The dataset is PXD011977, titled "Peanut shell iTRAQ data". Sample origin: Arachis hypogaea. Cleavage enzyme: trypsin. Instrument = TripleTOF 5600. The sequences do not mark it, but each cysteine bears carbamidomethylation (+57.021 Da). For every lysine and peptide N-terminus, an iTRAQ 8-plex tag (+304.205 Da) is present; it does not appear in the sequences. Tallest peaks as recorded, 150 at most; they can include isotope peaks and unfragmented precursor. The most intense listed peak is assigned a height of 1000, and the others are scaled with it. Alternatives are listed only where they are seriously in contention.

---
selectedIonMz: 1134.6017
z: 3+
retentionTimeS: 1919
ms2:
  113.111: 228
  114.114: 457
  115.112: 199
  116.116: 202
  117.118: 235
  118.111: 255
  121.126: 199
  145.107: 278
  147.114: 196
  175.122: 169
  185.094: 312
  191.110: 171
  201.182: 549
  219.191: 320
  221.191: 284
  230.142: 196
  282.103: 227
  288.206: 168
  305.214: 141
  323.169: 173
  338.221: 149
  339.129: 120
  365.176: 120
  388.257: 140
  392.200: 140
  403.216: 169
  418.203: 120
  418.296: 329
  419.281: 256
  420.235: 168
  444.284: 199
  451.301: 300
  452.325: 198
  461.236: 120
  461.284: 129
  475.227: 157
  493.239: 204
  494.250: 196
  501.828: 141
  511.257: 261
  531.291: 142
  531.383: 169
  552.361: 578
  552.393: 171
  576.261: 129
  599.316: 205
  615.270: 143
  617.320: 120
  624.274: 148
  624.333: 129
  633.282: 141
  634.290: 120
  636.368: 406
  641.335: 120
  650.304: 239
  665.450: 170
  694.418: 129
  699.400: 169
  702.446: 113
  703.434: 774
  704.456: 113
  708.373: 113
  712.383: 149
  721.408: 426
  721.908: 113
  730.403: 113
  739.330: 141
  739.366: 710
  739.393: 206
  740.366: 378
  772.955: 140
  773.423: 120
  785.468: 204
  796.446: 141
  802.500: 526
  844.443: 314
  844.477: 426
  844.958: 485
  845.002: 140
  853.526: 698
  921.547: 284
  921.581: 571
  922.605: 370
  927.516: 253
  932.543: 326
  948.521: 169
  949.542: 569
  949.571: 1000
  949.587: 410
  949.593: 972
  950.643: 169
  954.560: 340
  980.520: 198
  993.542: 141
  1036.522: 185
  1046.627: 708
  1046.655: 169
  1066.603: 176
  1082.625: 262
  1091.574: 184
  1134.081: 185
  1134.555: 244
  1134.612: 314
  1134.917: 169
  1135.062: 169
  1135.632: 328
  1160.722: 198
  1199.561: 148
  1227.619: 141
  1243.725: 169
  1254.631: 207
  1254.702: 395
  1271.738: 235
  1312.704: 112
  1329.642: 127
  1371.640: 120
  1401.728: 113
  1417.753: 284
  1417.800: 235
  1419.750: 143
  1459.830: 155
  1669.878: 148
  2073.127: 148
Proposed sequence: RLEVFPPQSTLDPSIYGDQTSTITK (prob. 0.99)
Modified residues: only the fixed ones | Calculated monoisotopic mass: 3400.8340 Da | Precursor error: -14.9 ppm | Explained intensity: 38% | Cleavages seen: 14 of 24 | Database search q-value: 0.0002 | Neutral mass: 3400.783 Da | Residues whose order the peaks leave open: R1-E3, P7-Q8, S9-T10, L11-D12, P13-I15, G17-D18, S21-T22, T24-K25
Ions assigned:
- 552.361: y2
- 665.450: y3
- 853.526: y5
- 954.560: y6
- 1082.625: y7
- 1254.702: y9
- 1417.753: y10
- 703.434: b3
- 802.500: b4
- 949.571: b5
- 1046.627: b6
- 1271.738: b8
- 636.368: b8²⁺
- 1459.830: b10
- 730.403: b10²⁺
- 844.477: b12²⁺
- 785.468: b4-NH3
- 932.543: b5-NH3
- 721.408: b10-H2O²⁺
- 927.516: b14-H2O²⁺
- 921.581: a5
- 1134.612: precursor³⁺
- 323.169: int(PPQ)
- 403.216: int(TSTI)
- 461.236: int(PSIY)
- 624.333: int(PPQSTL)
- 633.282: int(PSIYGD)
- 113.111: tag reporter
- 114.114: tag reporter
- 115.112: tag reporter
- 116.116: tag reporter
- 117.118: tag reporter
- 118.111: tag reporter
- 634.290: int(PSIYGD) 13C
- 721.908: b10-H2O²⁺ 13C